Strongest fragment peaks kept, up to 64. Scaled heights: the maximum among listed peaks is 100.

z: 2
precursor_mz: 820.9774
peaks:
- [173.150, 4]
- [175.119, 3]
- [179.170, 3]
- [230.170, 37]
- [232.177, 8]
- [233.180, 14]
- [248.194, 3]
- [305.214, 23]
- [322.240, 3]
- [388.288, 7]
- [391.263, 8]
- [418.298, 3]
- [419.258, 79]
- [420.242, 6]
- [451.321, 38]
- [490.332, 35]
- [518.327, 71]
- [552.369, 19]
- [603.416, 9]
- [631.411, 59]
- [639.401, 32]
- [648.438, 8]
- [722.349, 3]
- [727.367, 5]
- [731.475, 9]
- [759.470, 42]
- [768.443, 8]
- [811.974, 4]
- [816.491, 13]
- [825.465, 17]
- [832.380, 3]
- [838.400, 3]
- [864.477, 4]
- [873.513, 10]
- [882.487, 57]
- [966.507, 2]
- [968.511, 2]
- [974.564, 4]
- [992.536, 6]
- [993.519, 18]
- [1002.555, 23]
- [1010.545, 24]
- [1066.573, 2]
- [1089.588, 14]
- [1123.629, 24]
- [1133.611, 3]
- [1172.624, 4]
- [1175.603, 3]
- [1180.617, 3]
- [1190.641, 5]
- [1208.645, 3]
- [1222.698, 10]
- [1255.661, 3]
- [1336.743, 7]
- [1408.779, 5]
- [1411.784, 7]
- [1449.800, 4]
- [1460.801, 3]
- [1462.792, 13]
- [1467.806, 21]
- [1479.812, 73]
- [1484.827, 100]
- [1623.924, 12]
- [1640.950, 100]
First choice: (tmtpro)-NVLQGGESTK(tmtpro) (99%)
Mods: a TMTpro tag on the N-terminus and a TMTpro tag on K10
Error: +0.7 ppm
Explained intensity: 67%
Order not fixed by the main ion series: none
Fragment assignments:
m/z 305.214: tag ion
m/z 391.263: a1
m/z 419.258: b1
m/z 451.321: y1
m/z 490.332: a2
m/z 518.327: b2
m/z 552.369: y2
m/z 603.416: a3
m/z 631.411: b3
m/z 639.401: y3
m/z 731.475: a4
m/z 759.470: b4
m/z 768.443: y4
m/z 811.974: parent-H2O^2+
m/z 816.491: b5
m/z 825.465: y5
m/z 864.477: y6-H2O
m/z 873.513: b6
m/z 882.487: y6
m/z 974.564: a7
m/z 992.536: y7-H2O
m/z 993.519: y7-NH3
m/z 1002.555: b7
m/z 1010.545: y7
m/z 1089.588: b8
m/z 1123.629: y8
m/z 1172.624: b9-H2O
m/z 1190.641: b9
m/z 1222.698: y9
m/z 1640.950: parent

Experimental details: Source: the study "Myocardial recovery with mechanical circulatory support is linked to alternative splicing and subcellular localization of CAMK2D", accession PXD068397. The sample was taken from Homo sapiens. Digestion protease: trypsin. Data were collected on Q Exactive HF-X. Processing: isotope clusters collapsed and converted to charge 1; other peaks left as measured.